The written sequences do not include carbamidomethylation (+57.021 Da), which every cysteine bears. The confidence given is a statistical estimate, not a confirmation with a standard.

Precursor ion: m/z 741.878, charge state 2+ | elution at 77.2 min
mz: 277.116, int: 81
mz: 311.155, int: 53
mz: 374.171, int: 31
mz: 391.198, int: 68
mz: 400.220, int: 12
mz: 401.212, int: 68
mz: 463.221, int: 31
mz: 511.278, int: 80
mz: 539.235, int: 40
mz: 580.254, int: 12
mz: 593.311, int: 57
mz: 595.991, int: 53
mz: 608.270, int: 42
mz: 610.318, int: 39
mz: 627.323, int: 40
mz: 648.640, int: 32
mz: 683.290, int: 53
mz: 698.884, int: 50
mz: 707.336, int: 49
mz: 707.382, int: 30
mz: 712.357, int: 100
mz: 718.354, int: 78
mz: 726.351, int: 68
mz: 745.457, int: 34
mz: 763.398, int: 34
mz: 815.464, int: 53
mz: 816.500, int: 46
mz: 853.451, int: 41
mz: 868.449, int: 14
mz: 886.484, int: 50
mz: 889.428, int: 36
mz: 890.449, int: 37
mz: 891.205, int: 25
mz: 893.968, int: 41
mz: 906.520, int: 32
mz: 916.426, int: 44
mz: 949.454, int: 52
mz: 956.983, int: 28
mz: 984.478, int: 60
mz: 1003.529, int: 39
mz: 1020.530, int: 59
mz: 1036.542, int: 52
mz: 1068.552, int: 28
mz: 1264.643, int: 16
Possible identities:
1. DNKSYVSIIPFEA, 45%
2. DNKSYVSILPFEA, 45%
Measured neutral mass: 1481.741 Da
Fragment ions (best match):
ion	m/z
y4	463.221
b5	608.270
b6	707.336
b8-H2O	889.428
b9-NH3	1003.529
b9	1020.530
b11	1264.643

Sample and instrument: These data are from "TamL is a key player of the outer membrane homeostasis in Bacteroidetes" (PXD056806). Sample from Flavobacterium johnsoniae. The sample: medium: CYE medium. Digestion: trypsin. The measurements were made on timsTOF Pro.